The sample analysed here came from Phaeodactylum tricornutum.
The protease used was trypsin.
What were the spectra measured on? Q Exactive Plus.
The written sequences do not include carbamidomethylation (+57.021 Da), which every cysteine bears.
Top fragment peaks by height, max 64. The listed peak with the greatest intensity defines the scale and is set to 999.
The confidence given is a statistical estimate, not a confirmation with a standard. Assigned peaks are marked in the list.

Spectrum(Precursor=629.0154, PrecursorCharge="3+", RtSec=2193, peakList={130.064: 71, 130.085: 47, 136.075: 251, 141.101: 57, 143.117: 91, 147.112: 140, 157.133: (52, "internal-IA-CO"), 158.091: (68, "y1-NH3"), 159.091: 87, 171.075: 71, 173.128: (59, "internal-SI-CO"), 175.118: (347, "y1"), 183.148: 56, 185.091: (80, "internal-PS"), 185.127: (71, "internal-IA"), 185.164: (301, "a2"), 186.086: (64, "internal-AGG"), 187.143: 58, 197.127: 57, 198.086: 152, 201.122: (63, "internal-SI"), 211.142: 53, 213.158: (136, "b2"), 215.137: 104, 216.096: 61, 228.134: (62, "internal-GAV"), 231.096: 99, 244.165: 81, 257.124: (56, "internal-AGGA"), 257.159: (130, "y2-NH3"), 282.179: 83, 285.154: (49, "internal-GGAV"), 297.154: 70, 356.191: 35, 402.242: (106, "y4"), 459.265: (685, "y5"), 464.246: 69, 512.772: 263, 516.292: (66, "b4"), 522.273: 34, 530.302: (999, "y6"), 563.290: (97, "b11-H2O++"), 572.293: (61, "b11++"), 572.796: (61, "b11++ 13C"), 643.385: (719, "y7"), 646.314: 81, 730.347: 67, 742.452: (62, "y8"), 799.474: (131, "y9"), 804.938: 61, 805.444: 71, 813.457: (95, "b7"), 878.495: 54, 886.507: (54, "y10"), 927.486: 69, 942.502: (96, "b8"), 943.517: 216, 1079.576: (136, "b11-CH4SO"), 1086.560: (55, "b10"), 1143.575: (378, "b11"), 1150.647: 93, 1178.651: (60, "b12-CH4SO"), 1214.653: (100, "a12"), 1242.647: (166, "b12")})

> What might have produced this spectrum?
* VIM(ox)RPSIEGSGVIAGGAVR 99%